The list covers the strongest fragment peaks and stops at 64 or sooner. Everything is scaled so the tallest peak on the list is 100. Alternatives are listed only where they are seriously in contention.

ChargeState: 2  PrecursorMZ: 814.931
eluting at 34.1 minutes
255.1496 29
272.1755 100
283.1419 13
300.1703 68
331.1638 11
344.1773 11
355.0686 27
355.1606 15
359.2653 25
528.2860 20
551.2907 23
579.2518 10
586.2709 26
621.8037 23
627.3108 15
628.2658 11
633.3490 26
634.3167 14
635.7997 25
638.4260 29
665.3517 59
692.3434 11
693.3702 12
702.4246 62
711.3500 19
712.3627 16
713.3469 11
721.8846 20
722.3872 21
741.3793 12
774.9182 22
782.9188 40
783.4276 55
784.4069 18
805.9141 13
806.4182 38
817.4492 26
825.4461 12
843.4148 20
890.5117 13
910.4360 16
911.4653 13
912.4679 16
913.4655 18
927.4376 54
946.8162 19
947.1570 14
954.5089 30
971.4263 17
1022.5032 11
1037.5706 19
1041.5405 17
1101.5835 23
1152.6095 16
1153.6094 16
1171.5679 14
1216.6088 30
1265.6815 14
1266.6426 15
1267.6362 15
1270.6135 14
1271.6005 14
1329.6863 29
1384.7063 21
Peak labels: 272.18 a2, 300.17 b2, 702.42 y6, 665.35 y11^2, 927.44 b7, 806.42 precursor-NH3^2, 1216.61 y10, 954.51 y8, 1329.69 y11, 638.43 y6-CH4SO, 586.27 b9^2, 633.35 y11-CH4SO^2, 817.45 y7, 635.80 b10^2, 359.27 y3, 551.29 y9^2, 1101.58 y9, 722.39 y12^2 isotope, 721.88 y12^2, 528.29 b4, 1153.61 y10-CH4SO isotope, 1152.61 y10-CH4SO, 1270.61 b10, 805.91 precursor-H2O^2, 890.51 y8-CH4SO, 692.34 b11^2
Peptide call: WLLDFHDPM[+15.9949]VLVK (secure)
Calculated mass: 1627.8432 Da
Share of listed intensity explained: 55%
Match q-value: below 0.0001
Measured neutral mass: 1627.847 Da
Order not shown by the fragments: P8-M9, V12-K13

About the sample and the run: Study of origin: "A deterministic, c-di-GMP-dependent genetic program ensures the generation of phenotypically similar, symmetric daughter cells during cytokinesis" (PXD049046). The analysed material came from Myxococcus xanthus. Recorded for this sample: material: cells; treatment: biotin 100 µM and cephalexin 35 µg/ml; time: 4 h; medium: 1% CTT liquid medium; extract: streptavidin enrichment of biotinylated proteins, on-bead tryptic digest. Digestion was done with trypsin. Mass spectrometer Orbitrap Exploris 480, fragmentation HCD.